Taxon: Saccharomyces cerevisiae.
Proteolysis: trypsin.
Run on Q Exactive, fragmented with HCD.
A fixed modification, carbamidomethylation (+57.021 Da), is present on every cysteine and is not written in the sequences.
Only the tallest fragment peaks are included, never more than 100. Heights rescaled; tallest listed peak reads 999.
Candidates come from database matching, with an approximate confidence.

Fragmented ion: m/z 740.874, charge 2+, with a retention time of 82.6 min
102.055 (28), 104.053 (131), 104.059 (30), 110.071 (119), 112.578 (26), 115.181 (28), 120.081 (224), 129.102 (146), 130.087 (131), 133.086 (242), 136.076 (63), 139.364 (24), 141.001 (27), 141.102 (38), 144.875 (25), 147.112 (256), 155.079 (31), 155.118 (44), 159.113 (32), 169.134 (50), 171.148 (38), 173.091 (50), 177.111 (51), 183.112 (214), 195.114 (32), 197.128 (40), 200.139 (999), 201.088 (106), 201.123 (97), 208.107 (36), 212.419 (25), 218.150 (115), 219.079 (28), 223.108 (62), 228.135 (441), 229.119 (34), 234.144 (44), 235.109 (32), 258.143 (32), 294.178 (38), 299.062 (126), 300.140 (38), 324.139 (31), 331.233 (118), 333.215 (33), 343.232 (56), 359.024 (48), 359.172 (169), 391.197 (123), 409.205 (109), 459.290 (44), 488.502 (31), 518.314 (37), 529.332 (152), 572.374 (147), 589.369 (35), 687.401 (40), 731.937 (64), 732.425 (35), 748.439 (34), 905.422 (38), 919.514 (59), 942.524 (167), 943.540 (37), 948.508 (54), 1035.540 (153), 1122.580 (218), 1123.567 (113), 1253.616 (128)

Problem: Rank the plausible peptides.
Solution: NLMSSNFDLQLAK, probability 99%

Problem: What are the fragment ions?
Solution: 104.053 [imm M], 120.081 [imm F], 129.102 [y1-H2O], 130.087 [y1-NH3], 147.112 [y1], 200.139 [a2], 201.123 [y2-NH3], 218.150 [y2], 219.079 [MS internal], 228.135 [b2], 229.119 [DL internal], 331.233 [y3], 359.172 [b3], 459.290 [y4], 572.374 [y5], 687.401 [y6], 948.508 [y8], 1035.540 [y9], 1122.580 [y10], 1253.616 [y11]

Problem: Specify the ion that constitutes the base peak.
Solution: m/z 200.139 is identified as a2, representing the first 2 residues (NL), charge 1+, minus CO.

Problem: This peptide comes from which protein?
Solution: ATP-dependent RNA helicase DBP10 (DBP10, Q12389), residues 612 to 624.